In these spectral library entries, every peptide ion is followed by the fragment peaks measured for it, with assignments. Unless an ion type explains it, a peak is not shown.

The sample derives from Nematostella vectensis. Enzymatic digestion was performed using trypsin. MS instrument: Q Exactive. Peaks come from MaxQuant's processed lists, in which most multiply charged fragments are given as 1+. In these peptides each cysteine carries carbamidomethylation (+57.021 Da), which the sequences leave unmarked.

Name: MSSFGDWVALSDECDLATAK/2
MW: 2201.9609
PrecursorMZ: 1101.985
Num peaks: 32
159.092 67 imm W
201.124 67 y2-NH3
207.112 17 int(SF-CO)
218.150 22 y2
229.118 26 int(DL)
235.108 25 int(SF)
286.154 20 int(WV)
288.101 64 b3-H2O
306.109 18 b3
319.197 71 y3
390.235 80 y4
503.321 87 y5
607.225 18 b6-H2O
625.229 43 b6
760.365 74 y7-H2O
761.347 43 y7-NH3
778.380 73 y7
793.294 41 b7-H2O
811.306 47 b7
892.362 53 b8-H2O
907.421 107 y8
910.380 70 b8
963.417 64 b9-H2O
981.411 21 b9
1022.438 98 y9
1109.482 558 y10
1222.558 231 y11
1275.594 32 y12-H2O
1293.597 999 y12
1392.662 322 y13
1578.737 115 y14
1750.789 68 y16
ID confidence: high

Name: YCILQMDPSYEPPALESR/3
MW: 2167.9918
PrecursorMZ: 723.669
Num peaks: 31
157.097 13 int(PS-CO)
158.093 22 y1-NH3
167.081 22 int(PS-H2O)
175.119 63 y1
185.092 39 int(PS)
213.087 10 int(DP)
242.150 12 int(LQ)
246.127 31 int(CI-CO)
262.152 60 y2
274.122 14 int(CI)
324.101 96 b2
355.233 27 int(ILQ)
375.132 13 int(QMD)
437.184 84 b3
477.200 46 int(PSYE)
504.278 28 y4
550.271 39 b4
575.315 37 y5
623.315 13 y11++
672.367 300 y6
678.327 48 b5
752.398 25 y7-NH3
769.420 999 y7
809.367 42 b6
880.452 19 y8-H2O
898.460 106 y8
924.389 57 b7
1061.524 41 y9
1090.481 34 b9-H2O
1148.562 14 y10
1245.611 67 y11
ID confidence: high

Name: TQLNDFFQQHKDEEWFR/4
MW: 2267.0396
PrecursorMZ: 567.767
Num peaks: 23
159.091 207 imm W
175.119 252 y1
212.103 86 b2-H2O
230.113 367 b2
322.188 95 y2
343.159 101 int(LND)
377.145 101 int(NDF)
508.267 199 y3
628.795 139 y9-H2O++
637.303 227 y4
766.350 340 y5
881.375 341 y6
954.924 110 y14-NH3++
1009.472 380 y7
1146.532 584 y8
1257.566 314 y9-NH3
1384.629 620 y10-H2O
1402.636 203 y10
1549.714 999 y11
1696.787 706 y12
1811.810 687 y13
1925.853 504 y14
2148.997 103 y16-H2O
ID confidence: high